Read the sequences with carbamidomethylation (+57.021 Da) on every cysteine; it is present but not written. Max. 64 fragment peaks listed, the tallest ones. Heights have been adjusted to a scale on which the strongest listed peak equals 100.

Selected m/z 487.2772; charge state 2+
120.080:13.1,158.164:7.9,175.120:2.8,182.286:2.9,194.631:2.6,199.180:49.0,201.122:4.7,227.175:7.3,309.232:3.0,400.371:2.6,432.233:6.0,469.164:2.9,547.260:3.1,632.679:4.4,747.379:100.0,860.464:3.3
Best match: IISLDAWR (99%)
Intensity explained: 82%
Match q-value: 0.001
Protein: 5'-3' exoribonuclease 1 (XRN1, Q8IZH2)
Location: 631-638
Taxon: Homo sapiens
Measured neutral mass: 972.540 Da
Explained peaks:
120.080:13.1 (?),158.164:7.9 (?),175.120:2.8 (y1),182.286:2.9 (?),194.631:2.6 (?),199.180:49.0 (a2),201.122:4.7 (IS internal),227.175:7.3 (b2),309.232:3.0 (?),400.371:2.6 (?),432.233:6.0 (y3),469.164:2.9 (?),547.260:3.1 (y4),632.679:4.4 (?),747.379:100.0 (y6),860.464:3.3 (y7)

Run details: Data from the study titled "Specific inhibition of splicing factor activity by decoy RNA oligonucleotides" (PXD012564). The sample originates from Homo sapiens. Sample conditions: strain: HEK293; material: nuclear extract; extract: biotinylated RNA oligonucleotide pull-down. For digestion, trypsin was used. The peptides were measured on Q Exactive. Fragment m/z values are singly charged equivalents where a charge could be assigned, and as recorded otherwise.